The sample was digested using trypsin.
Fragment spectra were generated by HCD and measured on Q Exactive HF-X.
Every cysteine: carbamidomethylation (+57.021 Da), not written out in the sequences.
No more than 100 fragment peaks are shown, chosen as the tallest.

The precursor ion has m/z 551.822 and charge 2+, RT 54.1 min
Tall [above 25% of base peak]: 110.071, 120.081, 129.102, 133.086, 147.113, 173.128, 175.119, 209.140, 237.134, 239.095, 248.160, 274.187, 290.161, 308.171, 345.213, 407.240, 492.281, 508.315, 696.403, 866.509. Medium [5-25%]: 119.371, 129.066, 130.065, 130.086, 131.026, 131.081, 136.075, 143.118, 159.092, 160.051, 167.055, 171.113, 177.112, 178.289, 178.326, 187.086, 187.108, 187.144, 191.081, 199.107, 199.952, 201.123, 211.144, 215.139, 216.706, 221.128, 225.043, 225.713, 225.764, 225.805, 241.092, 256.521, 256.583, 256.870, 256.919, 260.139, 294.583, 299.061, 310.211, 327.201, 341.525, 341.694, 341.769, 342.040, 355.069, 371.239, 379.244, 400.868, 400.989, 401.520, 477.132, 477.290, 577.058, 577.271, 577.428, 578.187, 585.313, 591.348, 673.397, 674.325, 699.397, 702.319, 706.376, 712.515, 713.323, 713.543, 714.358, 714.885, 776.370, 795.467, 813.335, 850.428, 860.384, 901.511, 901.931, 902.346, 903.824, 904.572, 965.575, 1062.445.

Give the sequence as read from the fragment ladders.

From precursor m/z 551.822 and charge 2+, the neutral mass comes to 1101.629 Da.

From a start of water plus a proton (19.018), the y ions read from the C-terminal end:
y1 175.119: +156.101 = R
y2 274.187: +99.068 = V
y(n) 696.403: +422.216 = an open gap
y(n) 795.467: +99.064 = V
y(n) 866.509: +71.042 = A
y(n) 965.575: +99.066 = V
Last y ion to MH+: 137.06 = H

For the b series, read from the N-terminus and start from a proton (1.007):
b2 237.134: +236.127 = a gap consistent with H + V
b3 308.171: +71.037 = A
b4 407.240: +99.069 = V

These singly charged ions give only part of the sequence: HVAV[422.216]VR.

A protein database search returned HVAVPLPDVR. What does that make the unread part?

Gap 422.216 -> PLPD (422.217)
Whole peptide: calculated 1101.629 Da, measured 1101.629.

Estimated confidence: very high, 99%
Fragment matches: imm H = 110.07, y1 = 175.12, a2 = 209.14, b2 = 237.13, y2 = 274.19, b3-H2O = 290.16, b3 = 308.17, VPL internal = 310.21, a4 = 379.24, b4 = 407.24, y6 = 696.40, y7 = 795.47, y8 = 866.51, y9 = 965.58